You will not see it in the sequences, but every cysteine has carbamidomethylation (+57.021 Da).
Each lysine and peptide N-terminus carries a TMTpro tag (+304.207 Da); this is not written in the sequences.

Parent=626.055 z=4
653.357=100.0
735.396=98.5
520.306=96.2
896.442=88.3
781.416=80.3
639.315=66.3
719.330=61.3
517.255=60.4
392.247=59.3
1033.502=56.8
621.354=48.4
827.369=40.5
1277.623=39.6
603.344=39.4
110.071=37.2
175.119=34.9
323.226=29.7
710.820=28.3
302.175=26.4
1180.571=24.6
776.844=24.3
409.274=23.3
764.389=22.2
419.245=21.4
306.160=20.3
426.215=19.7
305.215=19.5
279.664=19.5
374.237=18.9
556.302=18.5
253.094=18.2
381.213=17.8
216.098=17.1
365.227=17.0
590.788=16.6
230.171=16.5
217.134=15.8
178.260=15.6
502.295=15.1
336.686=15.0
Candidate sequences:
1. SQTNLTDCPFHDQPHLMR	secure
Modified residues: only the fixed ones
Matched intensity: 84%
Backbone bonds with an ion: 17 of 17
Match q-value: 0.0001
Protein: Cystatin-C (Cst3, P21460)
Protein positions: 96-113
Organism: Mus musculus
Order not fixed by the main ion series: none
Interpreted peaks:
Imm-H 110.071
y1+ 175.119
int TN 216.098
int HD 253.094
intact tag 305.215
y2+ 306.160
b1+ 392.247
y3+ 419.245
b2-H2O+ 502.295
y8++ 517.255
b2+ 520.306
y4+ 556.302
y9++ 590.788
b3-H2O+ 603.344
b3+ 621.354
y10++ 639.315
y5+ 653.357
y11-NH3++ 710.820
y11++ 719.330
b4+ 735.396
y6-NH3+ 764.389
y12++ 776.844
y6+ 781.416
y13++ 827.369
y7+ 896.442
y8+ 1033.502
y9+ 1180.571
y10+ 1277.623

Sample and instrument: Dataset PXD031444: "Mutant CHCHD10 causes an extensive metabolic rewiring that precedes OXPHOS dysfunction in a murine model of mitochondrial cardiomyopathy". Derived from Mus musculus. The sample: material: heart. Digestion: trypsin. Instrument and fragmentation method: Orbitrap Fusion Lumos, HCD.